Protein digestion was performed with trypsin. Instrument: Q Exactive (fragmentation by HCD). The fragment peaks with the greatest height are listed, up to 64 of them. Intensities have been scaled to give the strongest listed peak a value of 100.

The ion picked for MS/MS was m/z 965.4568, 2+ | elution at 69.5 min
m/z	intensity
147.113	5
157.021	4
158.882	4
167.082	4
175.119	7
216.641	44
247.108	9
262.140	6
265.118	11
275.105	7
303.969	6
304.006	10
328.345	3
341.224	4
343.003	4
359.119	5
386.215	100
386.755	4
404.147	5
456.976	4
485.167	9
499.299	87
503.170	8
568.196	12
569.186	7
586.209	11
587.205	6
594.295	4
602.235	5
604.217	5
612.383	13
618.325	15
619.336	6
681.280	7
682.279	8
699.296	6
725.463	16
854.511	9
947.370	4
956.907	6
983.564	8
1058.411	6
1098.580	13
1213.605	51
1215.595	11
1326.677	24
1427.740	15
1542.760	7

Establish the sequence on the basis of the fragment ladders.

Neutral precursor mass: 1928.899 Da, from m/z 965.4568 at charge 2+.

The y series is read from the C-terminus and starts from water plus a proton (19.018):
y1 175.119: +156.101 = R
y3 386.215: +211.096 = a gap, perhaps N + P
y4 499.299: +113.084 = L/I
y5 612.383: +113.084 = L/I
y6 725.463: +113.080 = L/I
y7 854.511: +129.048 = E
y8 983.564: +129.053 = E
y9 1098.580: +115.016 = D
y10 1213.605: +115.025 = D
y11 1326.677: +113.072 = L/I
y12 1427.740: +101.063 = T
y13 1542.760: +115.020 = D
MH+ minus the last y ion: 387.15 = a gap, left open

b series from the N-terminal end, starting value H+ (1.007):
b 503.170: +502.163 = a gap, left open
b 604.217: +101.047 = T
b 947.370: +343.153 = a gap, left open

These singly charged ions give only part of the sequence: [gap 387.15]DTLDDEELLL[gap 211.096]R. L = Leu or Ile.

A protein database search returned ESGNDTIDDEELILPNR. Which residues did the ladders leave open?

- ESGN: calculated 387.139, observed 387.15
- PN: calculated 211.096, observed 211.096
Its calculated mass is 1928.896 Da, and the precursor gives 1928.899.

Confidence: 99%
Marked peaks: 386.215 y(3) | 499.299 y(4) | 1213.605 y(10) | 1326.677 y(11) | 725.463 y(6) | 1427.740 y(12) | 1098.580 y(9) | 612.383 y(5) | 586.209 b(6)-H2O | 854.511 y(7) | 485.167 b(5)-H2O | 503.170 b(5) | 983.564 y(8) | 175.119 y(1) | 1542.760 y(13) | 699.296 b(7)-H2O | 604.217 b(6) | 947.370 b(9)